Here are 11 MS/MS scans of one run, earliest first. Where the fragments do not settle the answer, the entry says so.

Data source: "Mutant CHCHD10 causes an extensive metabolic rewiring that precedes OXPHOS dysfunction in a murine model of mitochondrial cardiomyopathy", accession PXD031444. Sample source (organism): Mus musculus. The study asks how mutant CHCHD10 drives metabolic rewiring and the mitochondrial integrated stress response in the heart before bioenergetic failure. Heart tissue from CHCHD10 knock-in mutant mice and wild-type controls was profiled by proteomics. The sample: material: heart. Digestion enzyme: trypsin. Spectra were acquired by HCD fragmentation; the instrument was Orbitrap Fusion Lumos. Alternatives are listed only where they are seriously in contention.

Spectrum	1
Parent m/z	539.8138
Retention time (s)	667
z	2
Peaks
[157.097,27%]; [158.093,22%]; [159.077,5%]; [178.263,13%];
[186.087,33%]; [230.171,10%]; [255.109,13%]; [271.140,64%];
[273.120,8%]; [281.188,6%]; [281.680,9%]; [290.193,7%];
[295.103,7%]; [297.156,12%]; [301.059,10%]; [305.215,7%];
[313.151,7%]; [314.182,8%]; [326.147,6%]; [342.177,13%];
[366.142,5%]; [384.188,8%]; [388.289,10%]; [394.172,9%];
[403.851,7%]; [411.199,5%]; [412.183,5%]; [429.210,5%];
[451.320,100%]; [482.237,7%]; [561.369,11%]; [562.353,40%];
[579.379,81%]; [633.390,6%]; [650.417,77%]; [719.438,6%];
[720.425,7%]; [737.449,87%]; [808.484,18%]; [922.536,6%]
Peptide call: GVNASAQK[TMTpro] (99%)
PTMs: a TMTpro tag on K8
Molecular formula: C39[13C]7H80N12[15N]2O15
Cleavages seen: 6 of 7
From protein: Spectrin beta chain, non-erythrocytic 1 (Sptbn1, Q62261)
Residues: 586-593
Precursor neutral mass: 1077.613 Da
Annotation:
157.097,b2
158.093,int. NA-28
159.077,int. AS
186.087,int. NA
255.109,int. NAS-18
271.140,b3
273.120,int. NAS
305.215,whole tag
314.182,a4
342.177,b4
411.199,b5-18
412.183,b5-17
429.210,b5
451.320,y1
482.237,b6-18
561.369,y2-18
562.353,y2-17
579.379,y2
633.390,y3-17
650.417,y3
719.438,y4-18
720.425,y4-17
737.449,y4
808.484,y5
922.536,y6

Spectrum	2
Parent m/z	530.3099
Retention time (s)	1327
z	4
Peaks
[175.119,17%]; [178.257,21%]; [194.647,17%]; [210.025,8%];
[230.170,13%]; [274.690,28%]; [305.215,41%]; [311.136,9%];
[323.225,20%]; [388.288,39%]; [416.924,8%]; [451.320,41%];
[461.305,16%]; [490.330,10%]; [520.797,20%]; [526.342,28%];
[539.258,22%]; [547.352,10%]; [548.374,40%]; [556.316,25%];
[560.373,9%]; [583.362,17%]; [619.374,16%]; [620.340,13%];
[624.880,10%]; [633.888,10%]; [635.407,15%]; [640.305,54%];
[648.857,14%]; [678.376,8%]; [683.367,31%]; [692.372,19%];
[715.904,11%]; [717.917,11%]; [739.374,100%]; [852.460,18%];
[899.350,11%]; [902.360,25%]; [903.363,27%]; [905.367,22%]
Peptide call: K[TMTpro]GEK[TMTpro]NTIVTSYNR (85%); [TMTpro]-KGEK[TMTpro]NTIVTSYNR (10%)
These differ only in where the modification sits.
PTMs: a TMTpro tag on K1 and a TMTpro tag on K4
Molecular formula: C80[13C]14H158N22[15N]4O28
Cleavages seen: 9 of 12
From protein: Aconitate hydratase, mitochondrial (Aco2, Q99KI0)
Residues: 462-474
Precursor neutral mass: 2117.210 Da
Annotation (top candidate):
175.119,y1
305.215,whole tag
490.330,b2
526.342,b4^2
539.258,y4
583.362,b5^2
619.374,b3
624.880,b6-18^2
633.888,b6^2
640.305,y5
739.374,y6
852.460,y7

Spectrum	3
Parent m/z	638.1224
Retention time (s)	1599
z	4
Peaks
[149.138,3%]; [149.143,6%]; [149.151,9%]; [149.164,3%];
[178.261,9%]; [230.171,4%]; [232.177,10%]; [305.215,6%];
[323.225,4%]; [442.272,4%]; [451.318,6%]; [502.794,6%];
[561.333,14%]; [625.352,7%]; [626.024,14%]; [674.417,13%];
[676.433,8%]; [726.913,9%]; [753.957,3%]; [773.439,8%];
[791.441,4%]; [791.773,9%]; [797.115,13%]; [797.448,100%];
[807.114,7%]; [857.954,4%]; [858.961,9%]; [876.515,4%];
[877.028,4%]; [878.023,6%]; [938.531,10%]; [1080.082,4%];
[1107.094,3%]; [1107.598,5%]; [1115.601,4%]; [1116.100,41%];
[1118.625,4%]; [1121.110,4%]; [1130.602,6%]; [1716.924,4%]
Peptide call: [TMTpro]-GAAGLP[Oxidation]GPK[TMTpro]GDRGDAGPK[TMTpro] (35%)
Precursor neutral mass: 2548.460 Da
Annotation:
305.215,whole tag
451.318,y1
502.794,y7^2
561.333,b4
625.352,b14^3
626.024,y13^3
674.417,b5
676.433,y4
938.531,y13^2

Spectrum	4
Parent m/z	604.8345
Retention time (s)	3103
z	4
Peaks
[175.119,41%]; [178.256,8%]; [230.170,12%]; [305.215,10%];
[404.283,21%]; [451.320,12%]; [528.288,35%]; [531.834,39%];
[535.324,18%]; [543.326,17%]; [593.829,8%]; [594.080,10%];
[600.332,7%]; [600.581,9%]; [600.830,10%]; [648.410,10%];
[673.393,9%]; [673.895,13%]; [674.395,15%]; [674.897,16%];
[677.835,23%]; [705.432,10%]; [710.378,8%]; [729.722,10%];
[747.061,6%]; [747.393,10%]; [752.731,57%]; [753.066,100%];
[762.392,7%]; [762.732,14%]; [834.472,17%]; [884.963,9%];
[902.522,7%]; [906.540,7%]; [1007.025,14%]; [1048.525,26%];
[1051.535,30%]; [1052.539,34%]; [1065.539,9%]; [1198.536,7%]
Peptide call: no confident match
Precursor neutral mass: 2415.309 Da

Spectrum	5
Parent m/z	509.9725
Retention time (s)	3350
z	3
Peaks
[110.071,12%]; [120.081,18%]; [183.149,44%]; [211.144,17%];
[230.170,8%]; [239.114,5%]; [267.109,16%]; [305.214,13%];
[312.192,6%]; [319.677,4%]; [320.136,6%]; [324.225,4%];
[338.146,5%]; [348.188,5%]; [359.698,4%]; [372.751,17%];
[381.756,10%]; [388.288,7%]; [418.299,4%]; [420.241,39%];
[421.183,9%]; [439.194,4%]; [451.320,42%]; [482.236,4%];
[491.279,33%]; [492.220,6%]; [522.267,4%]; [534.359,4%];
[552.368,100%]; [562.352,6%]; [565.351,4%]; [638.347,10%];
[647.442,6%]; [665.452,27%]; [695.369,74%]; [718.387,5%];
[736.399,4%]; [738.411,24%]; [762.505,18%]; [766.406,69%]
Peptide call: [TMTpro]-N[Deamidated]AFGAPLTK[TMTpro] (99%)
PTMs: a TMTpro tag on the N-terminus, deamidation on N1 and a TMTpro tag on K9
Molecular formula: C58[13C]14H116N12[15N]4O19
Cleavages seen: 8 of 8
From protein: Short-chain specific acyl-CoA dehydrogenase, mitochondrial (Acads, Q07417)
Residues: 298-306
Precursor neutral mass: 1526.896 Da
Annotation:
120.081,imm(F)
183.149,int. PL-28
211.144,int. PL
305.214,whole tag
312.192,int. PLT
324.225,y3-18^2
372.751,y4-18^2
381.756,y4^2
420.241,b1
451.320,y1
491.279,b2
534.359,y2-18
552.368,y2
638.347,b3
647.442,y3-18
665.452,y3
695.369,b4
738.411,a5
762.505,y4
766.406,b5

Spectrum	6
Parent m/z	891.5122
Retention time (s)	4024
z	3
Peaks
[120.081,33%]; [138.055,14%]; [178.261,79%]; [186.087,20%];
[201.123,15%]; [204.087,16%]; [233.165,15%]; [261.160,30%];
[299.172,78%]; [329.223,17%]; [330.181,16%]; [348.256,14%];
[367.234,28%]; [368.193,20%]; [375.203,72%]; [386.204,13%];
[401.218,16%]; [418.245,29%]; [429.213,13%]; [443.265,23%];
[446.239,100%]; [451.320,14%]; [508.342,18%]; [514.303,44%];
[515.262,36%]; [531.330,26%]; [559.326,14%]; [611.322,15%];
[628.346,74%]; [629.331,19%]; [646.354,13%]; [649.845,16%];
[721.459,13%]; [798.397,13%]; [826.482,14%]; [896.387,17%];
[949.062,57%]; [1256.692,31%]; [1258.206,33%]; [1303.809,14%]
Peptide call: [TMTpro]-LNEDHLLHAPEFIIK[TMTpro]PR with a sodium ion in place of a proton (+21.982 Da); the site is not settled (40%)
Precursor neutral mass: 2671.515 Da
Annotation:
120.081,imm(F)
649.845,b8^2
798.397,b4
1303.809,y8

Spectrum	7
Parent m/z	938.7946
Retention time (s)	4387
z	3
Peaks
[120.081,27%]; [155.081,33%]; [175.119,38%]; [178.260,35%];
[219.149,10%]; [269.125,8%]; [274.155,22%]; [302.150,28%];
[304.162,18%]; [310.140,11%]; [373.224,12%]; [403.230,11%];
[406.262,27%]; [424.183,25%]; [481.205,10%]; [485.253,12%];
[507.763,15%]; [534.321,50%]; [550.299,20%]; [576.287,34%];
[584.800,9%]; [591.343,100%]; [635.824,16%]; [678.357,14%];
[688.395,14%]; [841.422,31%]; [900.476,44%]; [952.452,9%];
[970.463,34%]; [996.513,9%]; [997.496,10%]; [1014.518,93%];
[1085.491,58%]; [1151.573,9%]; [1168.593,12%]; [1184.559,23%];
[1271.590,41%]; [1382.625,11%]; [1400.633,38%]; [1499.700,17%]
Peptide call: [TMTpro]-TQGPPDNPGFVESVDEYQFVER (99%)
PTMs: a TMTpro tag on the N-terminus
Molecular formula: C119[13C]7H185N29[15N]2O42
Cleavages seen: 19 of 21
From protein: Large ribosomal subunit protein mL49 (Mrpl49, Q9CQ40)
Residues: 29-50
Precursor neutral mass: 2813.362 Da
Annotation:
120.081,imm(F)
155.081,int. GP
175.119,y1
269.125,int. NPG
302.150,int. PGF
304.162,y2
310.140,int. PPD
403.230,y3
406.262,b1
424.183,int. PPDN
481.205,int. PDNPG
534.321,b2
550.299,y4
591.343,b3
678.357,y5
688.395,b4
841.422,y6
900.476,b6
952.452,y7-18
970.463,y7
996.513,b7-18
997.496,b7-17
1014.518,b7
1085.491,y8
1151.573,b9-17
1168.593,b9
1184.559,y9
1271.590,y10
1382.625,y11-18
1400.633,y11
1499.700,y12

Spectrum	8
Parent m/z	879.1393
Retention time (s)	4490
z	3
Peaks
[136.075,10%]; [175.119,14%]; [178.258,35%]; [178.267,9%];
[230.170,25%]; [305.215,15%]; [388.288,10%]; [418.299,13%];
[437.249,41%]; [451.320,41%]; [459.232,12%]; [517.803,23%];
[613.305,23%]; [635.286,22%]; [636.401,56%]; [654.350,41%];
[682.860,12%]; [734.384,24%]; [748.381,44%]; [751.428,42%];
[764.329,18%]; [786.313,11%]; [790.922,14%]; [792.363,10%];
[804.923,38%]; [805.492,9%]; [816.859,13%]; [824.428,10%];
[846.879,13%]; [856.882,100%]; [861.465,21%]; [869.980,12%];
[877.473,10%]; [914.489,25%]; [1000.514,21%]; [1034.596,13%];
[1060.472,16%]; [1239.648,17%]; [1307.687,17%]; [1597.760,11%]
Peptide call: [TMTpro]-ITFRPDSADGMLLYN[Deamidated]GQK[TMTpro] (99%)
PTMs: a TMTpro tag on the N-terminus, deamidation on N15 and a TMTpro tag on K18
Molecular formula: C105[13C]14H189N25[15N]4O35S
Cleavages seen: 10 of 17
From protein: Basement membrane-specific heparan sulfate proteoglycan core protein (Hspg2, Q05793)
Residues: 3011-3028
Precursor neutral mass: 2634.396 Da
Annotation:
136.075,imm(Y)
305.215,whole tag
418.299,b1
451.320,y1
517.803,b6^2
636.401,y3
654.350,b9^2
682.860,b10^2
748.381,b11^2
751.428,y4
804.923,b12^2
805.492,b4-17
861.465,b13^2
914.489,y5
1000.514,b15^2
1034.596,b6
1307.687,b9

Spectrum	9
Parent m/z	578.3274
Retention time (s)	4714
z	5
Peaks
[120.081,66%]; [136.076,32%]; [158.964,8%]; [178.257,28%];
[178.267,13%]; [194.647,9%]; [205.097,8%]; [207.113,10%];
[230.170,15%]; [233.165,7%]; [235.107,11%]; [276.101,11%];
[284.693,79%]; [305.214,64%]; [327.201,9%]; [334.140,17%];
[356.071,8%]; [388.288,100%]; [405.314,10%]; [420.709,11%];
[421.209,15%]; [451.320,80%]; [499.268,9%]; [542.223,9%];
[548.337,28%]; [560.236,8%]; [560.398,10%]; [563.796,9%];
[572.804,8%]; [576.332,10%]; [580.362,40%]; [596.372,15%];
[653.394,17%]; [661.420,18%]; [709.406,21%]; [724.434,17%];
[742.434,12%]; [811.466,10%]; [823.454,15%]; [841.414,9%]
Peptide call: K[TMTpro]YGASFGEFIDK[TMTpro]LNEEK[TMTpro] (90%); [TMTpro]-KYGASFGEFIDK[TMTpro]LNEEK[TMTpro] (10%)
These differ only in where the modification sits.
PTMs: a TMTpro tag on K1, a TMTpro tag on K12 and a TMTpro tag on K17
Molecular formula: C114[13C]21H210N24[15N]6O38
Cleavages seen: 10 of 16
From protein: ATP synthase peripheral stalk subunit b, mitochondrial (Atp5pb, Q9CQQ7)
Residues: 115-131
Precursor neutral mass: 2886.601 Da
Annotation (top candidate):
120.081,imm(F)
136.076,imm(Y)
205.097,int. FG
207.113,int. SF-28
235.107,int. SF
305.214,whole tag
327.201,b3^2
334.140,int. FGE
405.314,a1
451.320,y1
548.337,int. DK[TMTpro]
563.796,b8-18^2
572.804,b8^2
580.362,y2
596.372,b2
653.394,b3
661.420,int. IDK[TMTpro]
709.406,y3
724.434,b4
742.434,y7^2
811.466,b5
823.454,y4

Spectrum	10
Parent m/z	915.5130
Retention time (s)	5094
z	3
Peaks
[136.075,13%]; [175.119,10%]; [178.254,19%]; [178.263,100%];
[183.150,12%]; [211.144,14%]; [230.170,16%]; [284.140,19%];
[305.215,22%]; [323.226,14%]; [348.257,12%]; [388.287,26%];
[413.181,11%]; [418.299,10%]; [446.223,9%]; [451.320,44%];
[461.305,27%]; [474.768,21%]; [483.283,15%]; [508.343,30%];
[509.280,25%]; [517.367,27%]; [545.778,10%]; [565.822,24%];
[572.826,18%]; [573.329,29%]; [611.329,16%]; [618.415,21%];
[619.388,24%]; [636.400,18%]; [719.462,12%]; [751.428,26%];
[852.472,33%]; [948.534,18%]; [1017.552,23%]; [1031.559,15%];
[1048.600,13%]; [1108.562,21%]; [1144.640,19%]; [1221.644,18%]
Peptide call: [TMTpro]-LVTTNDC[Carbamidomethyl]ILSSAVTLTN[Deamidated]GAGK[TMTpro] (90%)
PTMs: a TMTpro tag on the N-terminus, carbamidomethylation on C7, deamidation on N17 and a TMTpro tag on K21
Molecular formula: C105[13C]14H204N26[15N]4O40S
Cleavages seen: 13 of 20
From protein: Protein phosphatase 1 regulatory subunit 21 (Ppp1r21, Q3TDD9)
Residues: 462-482
Precursor neutral mass: 2743.517 Da
Annotation:
305.215,whole tag
418.299,b1
451.320,y1
474.768,y7-17^2
483.283,y7^2
508.343,y2
517.367,b2
618.415,b3
636.400,y4
719.462,b4
751.428,y5
852.472,y6
948.534,b6
1048.600,y8-18
1108.562,b7
1221.644,b8

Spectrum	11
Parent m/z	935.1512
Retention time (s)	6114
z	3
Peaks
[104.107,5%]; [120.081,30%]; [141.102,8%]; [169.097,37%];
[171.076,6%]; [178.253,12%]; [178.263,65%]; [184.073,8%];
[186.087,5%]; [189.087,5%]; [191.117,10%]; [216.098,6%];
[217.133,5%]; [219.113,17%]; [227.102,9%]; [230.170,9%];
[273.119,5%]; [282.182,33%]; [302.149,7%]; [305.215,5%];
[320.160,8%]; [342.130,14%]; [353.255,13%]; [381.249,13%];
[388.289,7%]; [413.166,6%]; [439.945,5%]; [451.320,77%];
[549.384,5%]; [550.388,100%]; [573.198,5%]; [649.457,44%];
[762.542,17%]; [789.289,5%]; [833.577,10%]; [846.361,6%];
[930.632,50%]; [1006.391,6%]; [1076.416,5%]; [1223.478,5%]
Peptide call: AFTNPEDAC[Carbamidomethyl]SFITSANFPALVVK[TMTpro] (90%)
PTMs: carbamidomethylation on C9 and a TMTpro tag on K23
Molecular formula: C121[13C]7H196N28[15N]2O38S
Cleavages seen: 10 of 22
From protein: Trifunctional purine biosynthetic protein adenosine-3 (Gart, Q64737)
Residues: 126-148
Precursor neutral mass: 2802.432 Da
Annotation:
120.081,imm(F)
141.102,int. PA-28
169.097,int. PA
171.076,int. TS-18
186.087,int. AN
189.087,int. TS
191.117,a2
216.098,int. TN
219.113,b2
227.102,int. PE
273.119,int. SAN
282.182,int. PAL
302.149,b3-18
305.215,whole tag
320.160,b3
342.130,int. PED
381.249,int. PALV
413.166,int. PEDA
451.320,y1
550.388,y2
573.198,int. PEDAC[Carbamidomethyl]
649.457,y3
762.542,y4
833.577,y5
846.361,b8
930.632,y6
1006.391,b9
1223.478,b11-17